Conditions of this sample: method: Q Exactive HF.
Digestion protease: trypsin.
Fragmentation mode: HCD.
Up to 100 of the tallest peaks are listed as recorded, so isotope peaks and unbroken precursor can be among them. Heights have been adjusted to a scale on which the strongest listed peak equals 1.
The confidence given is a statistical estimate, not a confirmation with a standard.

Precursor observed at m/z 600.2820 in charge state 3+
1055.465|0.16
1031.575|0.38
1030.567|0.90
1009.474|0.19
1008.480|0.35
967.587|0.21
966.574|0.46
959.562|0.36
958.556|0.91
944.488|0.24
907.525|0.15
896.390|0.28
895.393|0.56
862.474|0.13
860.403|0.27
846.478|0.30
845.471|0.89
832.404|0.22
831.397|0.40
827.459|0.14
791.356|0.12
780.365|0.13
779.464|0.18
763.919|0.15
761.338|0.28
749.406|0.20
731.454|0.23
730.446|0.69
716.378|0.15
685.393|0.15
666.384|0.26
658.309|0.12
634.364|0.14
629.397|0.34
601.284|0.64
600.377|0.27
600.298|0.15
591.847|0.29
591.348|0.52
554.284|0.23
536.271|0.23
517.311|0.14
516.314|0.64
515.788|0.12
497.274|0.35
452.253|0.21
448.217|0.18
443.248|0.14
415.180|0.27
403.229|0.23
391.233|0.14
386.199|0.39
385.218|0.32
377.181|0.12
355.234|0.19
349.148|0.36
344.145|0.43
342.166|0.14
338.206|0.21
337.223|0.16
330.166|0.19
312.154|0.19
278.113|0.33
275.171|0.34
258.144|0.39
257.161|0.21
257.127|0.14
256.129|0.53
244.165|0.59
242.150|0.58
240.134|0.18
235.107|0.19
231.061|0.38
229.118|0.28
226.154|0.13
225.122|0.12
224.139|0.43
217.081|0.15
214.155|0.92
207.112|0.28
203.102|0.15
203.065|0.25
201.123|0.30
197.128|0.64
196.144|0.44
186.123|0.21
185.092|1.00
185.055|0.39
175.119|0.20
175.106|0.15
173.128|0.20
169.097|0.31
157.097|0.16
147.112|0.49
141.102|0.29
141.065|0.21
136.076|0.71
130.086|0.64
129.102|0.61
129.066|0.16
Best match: DDIAYNVIDM[Oxidation]QNFPK - 99%
Modifications: oxidation on M10; Theoretical neutral mass: 1797.8244 Da; Share of listed intensity explained: 22%; Backbone bonds with an ion: 9 of 14; Protein match: Phosphoglycerate dehydrogenase (PANT1444_LOCUS9812, A0A7S0ELT1); Order not shown by the fragments: Y5-V7, M10-N12
Peaks accounted for: y1-18 129.102 | y1-17 130.086 | imm(Y) 136.076 | y1 147.112 | a2 203.065 | y2-18 226.154 | b2 231.061 | y2 244.165 | b3 344.145 | y3 391.233 | b4 415.180 | y6 780.365 | b7 791.356 | y7-64 831.397 | y7-64 iso1 832.404 | y7 895.393 | y7 iso1 896.390 | y8-64 944.488 | y8 1008.480 | y8 iso1 1009.474